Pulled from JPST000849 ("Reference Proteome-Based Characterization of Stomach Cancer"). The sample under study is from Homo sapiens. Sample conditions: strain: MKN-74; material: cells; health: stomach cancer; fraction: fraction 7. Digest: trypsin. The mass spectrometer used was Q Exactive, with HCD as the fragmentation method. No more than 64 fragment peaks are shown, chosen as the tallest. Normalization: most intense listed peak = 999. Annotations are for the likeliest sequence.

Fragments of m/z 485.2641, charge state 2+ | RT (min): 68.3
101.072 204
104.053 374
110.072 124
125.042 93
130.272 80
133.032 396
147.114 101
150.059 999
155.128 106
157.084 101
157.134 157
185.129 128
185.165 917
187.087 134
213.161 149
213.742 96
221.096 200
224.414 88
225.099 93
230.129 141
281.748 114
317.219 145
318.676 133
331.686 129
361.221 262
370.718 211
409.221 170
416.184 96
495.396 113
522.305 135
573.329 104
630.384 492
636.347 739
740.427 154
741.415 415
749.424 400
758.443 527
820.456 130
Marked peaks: 150.059 -> y1 +M; 221.096 -> y2 +A; 185.129 -> b2 +LA; 409.221 -> b4 +SH; 522.305 -> b5 +L; 636.347 -> b6 +N; 318.676 -> b6++; 749.424 -> b7 +L; 157.134 -> a2; 225.099 -> int. SH; 104.053 -> M immonium; 110.072 -> H immonium
Plausible peptides: {"LASHLNLAM": "99%"}
Formula: C42H72N12O12S
Monoisotopic mass: 968.5113 Da
Error: +2.4 ppm
Backbone bonds with an ion: 6 of 8
Source protein: Peptidyl-prolyl cis-trans isomerase FKBP4 (FKBP4, Q02790)
Neutral mass: 968.514 Da
Order not fixed by the main ion series: L1-A2, S3-H4